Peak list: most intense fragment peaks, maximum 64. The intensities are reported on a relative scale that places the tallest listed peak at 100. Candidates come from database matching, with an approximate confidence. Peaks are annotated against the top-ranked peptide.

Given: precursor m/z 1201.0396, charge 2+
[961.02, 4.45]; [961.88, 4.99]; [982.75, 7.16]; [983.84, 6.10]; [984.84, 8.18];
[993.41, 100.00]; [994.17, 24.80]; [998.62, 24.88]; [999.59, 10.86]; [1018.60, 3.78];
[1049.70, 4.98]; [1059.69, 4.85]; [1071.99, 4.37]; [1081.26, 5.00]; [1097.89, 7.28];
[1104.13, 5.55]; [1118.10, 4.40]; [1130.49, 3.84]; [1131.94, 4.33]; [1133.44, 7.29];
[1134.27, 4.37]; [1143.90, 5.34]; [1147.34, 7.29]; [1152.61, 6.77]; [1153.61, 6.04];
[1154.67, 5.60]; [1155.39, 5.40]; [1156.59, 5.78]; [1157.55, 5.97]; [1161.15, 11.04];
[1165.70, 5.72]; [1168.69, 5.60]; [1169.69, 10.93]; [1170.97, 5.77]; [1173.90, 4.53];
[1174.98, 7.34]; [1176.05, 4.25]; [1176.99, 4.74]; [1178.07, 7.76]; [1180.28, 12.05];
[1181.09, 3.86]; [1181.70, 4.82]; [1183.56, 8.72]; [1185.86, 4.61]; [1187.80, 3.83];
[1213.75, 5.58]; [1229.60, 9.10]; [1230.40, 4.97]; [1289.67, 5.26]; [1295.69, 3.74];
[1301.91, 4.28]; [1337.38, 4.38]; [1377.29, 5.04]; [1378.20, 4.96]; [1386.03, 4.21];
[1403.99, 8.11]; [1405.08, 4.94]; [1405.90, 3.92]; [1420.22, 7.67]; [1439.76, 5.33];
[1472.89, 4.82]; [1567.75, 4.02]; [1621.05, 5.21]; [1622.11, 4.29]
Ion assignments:
998.62,y8
1097.89,y9 +V
1621.05,y13
993.41,y17++
1403.99,b13
999.59,y8 M+1
1405.08,b13 M+1
1622.11,y13 M+1
Plausible peptides: {"SESLPPGIDNMYVPSDETFM[Oxidation]R": "favoured", "SESLPPGIDNM[Oxidation]YVPSDETFMR": "outside chance"}
Localization is not certain.
Observed mass: 2400.065 Da

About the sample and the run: Origin (species): Selaginella moellendorffii. Recorded for this sample: run type: fraction series; material: green tissue; extract: native protein extract, size exclusion chromatography; fraction: SEC fraction 04. Enzymatic digestion was performed using trypsin. The mass spectrometer used for acquisition was Orbitrap Fusion Lumos. Fragment tolerance: 0.5 m/z.